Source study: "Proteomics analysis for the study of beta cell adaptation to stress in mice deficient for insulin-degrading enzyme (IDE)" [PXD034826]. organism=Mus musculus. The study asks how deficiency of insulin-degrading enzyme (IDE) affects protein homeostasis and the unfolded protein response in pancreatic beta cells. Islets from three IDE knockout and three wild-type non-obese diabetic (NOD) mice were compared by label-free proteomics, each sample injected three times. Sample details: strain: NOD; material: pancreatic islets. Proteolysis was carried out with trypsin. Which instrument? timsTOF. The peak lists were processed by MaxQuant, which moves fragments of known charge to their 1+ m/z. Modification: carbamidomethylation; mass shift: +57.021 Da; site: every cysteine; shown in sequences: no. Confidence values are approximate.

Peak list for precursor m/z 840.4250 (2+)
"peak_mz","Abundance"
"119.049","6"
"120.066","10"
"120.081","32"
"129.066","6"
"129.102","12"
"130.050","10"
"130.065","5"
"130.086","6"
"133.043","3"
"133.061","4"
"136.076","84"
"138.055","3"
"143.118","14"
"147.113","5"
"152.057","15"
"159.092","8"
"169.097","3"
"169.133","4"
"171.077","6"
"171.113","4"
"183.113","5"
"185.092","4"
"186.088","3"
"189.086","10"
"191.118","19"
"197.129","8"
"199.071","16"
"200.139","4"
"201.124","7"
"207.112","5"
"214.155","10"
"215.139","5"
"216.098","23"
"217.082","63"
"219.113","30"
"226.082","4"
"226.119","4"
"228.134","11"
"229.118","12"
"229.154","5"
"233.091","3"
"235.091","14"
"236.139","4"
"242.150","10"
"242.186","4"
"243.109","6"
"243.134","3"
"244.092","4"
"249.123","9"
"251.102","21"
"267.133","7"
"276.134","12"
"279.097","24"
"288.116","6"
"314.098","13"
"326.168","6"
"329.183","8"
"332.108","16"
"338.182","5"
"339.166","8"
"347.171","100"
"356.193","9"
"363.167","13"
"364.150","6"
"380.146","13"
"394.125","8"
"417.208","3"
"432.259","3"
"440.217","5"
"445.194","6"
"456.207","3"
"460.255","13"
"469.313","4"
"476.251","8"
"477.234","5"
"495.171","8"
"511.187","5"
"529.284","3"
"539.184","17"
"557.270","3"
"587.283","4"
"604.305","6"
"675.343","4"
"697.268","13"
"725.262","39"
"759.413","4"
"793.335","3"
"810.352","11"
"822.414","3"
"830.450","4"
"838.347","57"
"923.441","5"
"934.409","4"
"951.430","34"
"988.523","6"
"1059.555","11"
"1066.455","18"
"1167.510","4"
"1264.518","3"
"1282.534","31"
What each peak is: nothing assigned
Call: none found
Precursor neutral mass: 1678.835 Da